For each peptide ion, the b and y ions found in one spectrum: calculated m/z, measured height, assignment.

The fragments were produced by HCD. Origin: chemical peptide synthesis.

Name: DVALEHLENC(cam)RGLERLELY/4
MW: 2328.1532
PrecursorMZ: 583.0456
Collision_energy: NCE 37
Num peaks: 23
182.081 25 y1
215.103 34 b2
286.140 5 b3
295.165 6 y2
503.249 4 b13+++
546.263 2 b14+++
601.305 78 y14+++
644.320 13 y15+++
654.840 5 y10++
682.014 13 y16+++
693.393 7 y5
705.693 48 y17+++
711.862 27 y11++
754.370 5 b13++
776.383 67 y12++
818.891 6 b14++
822.436 2 y6
832.925 100 y13++
901.454 69 y14++
953.484 2 b16++
965.976 52 y15++
992.541 6 y8
1022.518 5 y16++

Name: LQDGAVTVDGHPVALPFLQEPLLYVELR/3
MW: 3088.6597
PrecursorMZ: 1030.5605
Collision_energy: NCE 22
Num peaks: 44
175.119 11 y1
242.150 41 b2
288.203 6 y2
357.177 13 b3
414.198 3 b4
417.246 8 y3
485.235 14 b5
501.803 16 y8++
516.314 8 y4
566.324 3 y9++
584.304 19 b6
630.353 6 y10++
679.377 18 y5
680.846 14 b14++
685.352 6 b7
686.895 5 y11++
737.388 24 b15++
784.420 5 b8
785.915 18 b16++
792.461 5 y6
808.956 61 y13++
859.449 15 b17++
865.498 6 y14++
899.447 4 b9
915.991 23 b18++
980.020 26 b19++
999.077 7 y17++
1002.598 100 y8
1044.542 57 b20++
1093.527 6 b11
1096.117 6 y19++
1131.641 29 y9
1153.631 10 y20++
1203.165 5 y21++
1253.689 24 y22++
1259.699 24 y10
1289.648 4 b13
1303.223 14 y23++
1360.686 6 b14
1367.252 8 y25++
1372.783 6 y11
1424.766 23 y26++
1473.770 27 b15
1616.905 11 y13

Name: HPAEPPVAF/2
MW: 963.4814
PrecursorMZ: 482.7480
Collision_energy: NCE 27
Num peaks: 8
166.086 100 y1
237.123 26 y2
266.629 4 b5++
315.156 11 b6++
435.199 11 b4
532.251 14 b5
728.373 29 b7
799.410 22 b8

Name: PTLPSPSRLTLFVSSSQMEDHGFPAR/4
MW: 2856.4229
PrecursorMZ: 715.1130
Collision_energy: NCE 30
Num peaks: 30
175.119 11 y1
199.108 26 b2
312.192 11 b3
342.682 6 y6++
343.209 16 y3
400.196 2 y7++
464.717 1 y8++
490.277 3 y4
530.237 1 y9++
547.299 15 y5
593.329 5 b6
594.267 2 y10++
637.783 6 y11++
681.299 7 y12++
684.358 12 y6
705.411 2 b13++
724.815 15 y13++
774.349 6 y14++
788.058 9 y21+++
799.385 7 y7
817.069 6 y22+++
847.883 2 y15++
849.420 100 y23+++
887.115 18 y24+++
920.797 7 y25+++
928.427 9 y8
1059.468 8 y9
1089.542 2 y19++
1187.526 7 y10
1448.622 2 y13

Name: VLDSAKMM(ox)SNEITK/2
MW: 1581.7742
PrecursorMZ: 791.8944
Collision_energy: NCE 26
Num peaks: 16
147.113 25 y1
248.160 93 y2
328.187 20 b3
361.245 14 y3
486.256 25 b5
611.776 21 b11++
614.351 20 b6
628.305 100 y11++
685.818 92 y12++
742.360 25 y13++
745.391 24 b7
838.398 24 y7
969.438 72 y8
1097.533 24 y9
1222.544 25 b11
1335.628 38 b12

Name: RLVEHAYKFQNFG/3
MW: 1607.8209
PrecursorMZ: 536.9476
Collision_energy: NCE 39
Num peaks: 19
223.108 21 y2
270.192 5 b2
318.185 100 b5++
337.151 2 y3
353.703 66 b6++
369.261 15 b3
435.235 32 b7++
498.303 99 b4
572.817 16 b9++
635.362 21 b5
636.846 11 b10++
693.867 2 b11++
706.399 23 b6
740.373 2 y6
869.463 28 b7
903.436 1 y7
974.473 1 y8
997.558 3 b8
1144.626 1 b9

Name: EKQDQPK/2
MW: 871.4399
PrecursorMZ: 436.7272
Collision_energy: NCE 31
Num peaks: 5
147.113 30 y1
244.166 86 y2
372.206 62 y6++
487.251 24 y4
615.310 100 y5

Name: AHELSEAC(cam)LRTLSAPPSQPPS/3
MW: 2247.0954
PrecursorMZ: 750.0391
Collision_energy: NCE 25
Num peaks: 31
203.103 16 y2
209.103 7 b2
300.155 100 y3
338.146 7 b3
428.214 1 y4
451.230 4 b4
538.262 1 b5
584.282 1 b10++
612.299 1 y6
634.806 1 b11++
667.305 1 b6
691.348 2 b12++
709.352 7 y7
734.864 3 b13++
738.342 2 b7
755.888 1 y14++
770.383 12 b14++
780.389 1 y8
818.909 6 b15++
867.421 2 y9
867.436 2 b16++
898.372 1 b8
910.952 4 b17++
974.981 19 b18++
1011.456 1 b9
1023.507 1 b19++
1167.557 1 b10
1237.654 1 y12
1381.689 1 b12
1468.721 1 b13
1539.758 13 b14

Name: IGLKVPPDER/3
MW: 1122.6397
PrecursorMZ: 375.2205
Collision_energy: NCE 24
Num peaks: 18
171.113 5 b2
175.119 8 y1
258.624 3 y4++
304.162 34 y2
304.710 4 b6++
307.151 27 y5++
356.685 1 y6++
412.292 6 b4
419.188 12 y3
420.732 8 y7++
477.274 4 y8++
505.785 49 y9++
511.360 17 b5
516.241 38 y4
608.413 3 b6
613.294 100 y5
712.362 22 y6
840.457 1 y7

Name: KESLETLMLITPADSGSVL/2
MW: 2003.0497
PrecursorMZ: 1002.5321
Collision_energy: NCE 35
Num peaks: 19
132.102 6 y1
231.170 25 y2
258.145 10 b2
345.177 8 b3
458.261 13 b4
462.256 4 y5
523.284 9 b9++
577.283 5 y6
587.304 30 b5
630.349 14 b11++
688.351 26 b6
745.373 83 y8
801.435 58 b7
846.420 48 y9
887.451 4 b17++
932.476 81 b8
1045.560 100 b9
1158.644 77 b10
1259.692 48 b11

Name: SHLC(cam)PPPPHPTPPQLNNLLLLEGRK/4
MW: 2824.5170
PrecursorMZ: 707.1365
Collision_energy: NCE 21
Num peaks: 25
147.113 5 y1
225.098 53 b2
338.182 31 b3
360.235 7 y3
395.189 11 b7++
489.278 7 y4
498.213 48 b4
512.245 72 b9++
535.654 17 y14+++
601.688 21 y16+++
602.362 20 y5
611.295 16 b11++
628.977 16 b17+++
666.672 14 b18+++
704.367 11 b19+++
708.348 89 b13++
715.446 20 y6
744.427 11 y20+++
776.778 100 y21+++
802.978 36 y14++
830.121 50 y22+++
867.816 33 y23+++
886.424 11 b8
902.028 51 y16++
1023.483 13 b9

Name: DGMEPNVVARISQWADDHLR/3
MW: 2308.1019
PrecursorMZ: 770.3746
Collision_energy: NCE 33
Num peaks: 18
173.056 1 b2
175.119 12 y1
288.203 2 y2
304.096 14 b3
425.262 23 y3
433.139 5 b4
540.289 14 y4
655.316 5 y5
699.346 1 b13++
726.353 8 y6
734.376 7 y12++
783.910 19 y13++
833.445 11 y14++
890.466 11 y15++
912.432 8 y7
938.992 100 y16++
1003.514 12 y17++
1127.523 2 y9

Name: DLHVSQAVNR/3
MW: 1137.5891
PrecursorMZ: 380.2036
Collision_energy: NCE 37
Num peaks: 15
175.119 69 y1
194.619 2 y3++
229.118 4 b2
276.642 1 b5++
289.162 80 y2
366.177 100 b3
388.230 73 y3
459.267 41 y4
465.246 27 b4
552.278 13 b5
587.326 2 y5
674.358 3 y6
680.336 2 b6
751.373 2 b7
773.426 1 y7